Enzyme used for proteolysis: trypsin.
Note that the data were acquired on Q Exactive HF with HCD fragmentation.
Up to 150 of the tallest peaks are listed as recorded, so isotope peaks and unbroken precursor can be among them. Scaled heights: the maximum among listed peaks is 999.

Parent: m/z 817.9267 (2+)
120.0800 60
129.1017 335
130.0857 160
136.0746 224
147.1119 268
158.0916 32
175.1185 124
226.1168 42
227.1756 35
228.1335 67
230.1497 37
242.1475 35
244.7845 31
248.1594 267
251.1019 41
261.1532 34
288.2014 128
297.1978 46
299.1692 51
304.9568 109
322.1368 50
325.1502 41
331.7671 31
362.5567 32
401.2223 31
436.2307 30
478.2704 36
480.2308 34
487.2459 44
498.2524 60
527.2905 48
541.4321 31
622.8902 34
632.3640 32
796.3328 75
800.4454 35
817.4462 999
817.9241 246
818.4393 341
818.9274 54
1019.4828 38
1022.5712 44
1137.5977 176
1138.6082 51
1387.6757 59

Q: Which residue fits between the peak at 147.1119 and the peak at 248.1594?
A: That is a gap of 101.0475, so it matches threonine (T) (residue mass 101.0477).

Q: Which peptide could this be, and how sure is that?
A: LQERPWLVDSYTK
Estimated probability: 99%

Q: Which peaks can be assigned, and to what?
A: 147.1119 y1 +K, 248.1594 y2 +T, 498.2524 y4 +SY, 242.1475 b2 +LQ, 527.2905 b4 +ER, 1022.5712 b8, 1137.5977 b9 +D, 129.1017 y1-18, 130.0857 y1-17, 230.1497 y2-18, 817.9241 precursor^2, 251.1019 internal SY, 136.0746 immonium Y, 1138.6082 b9+i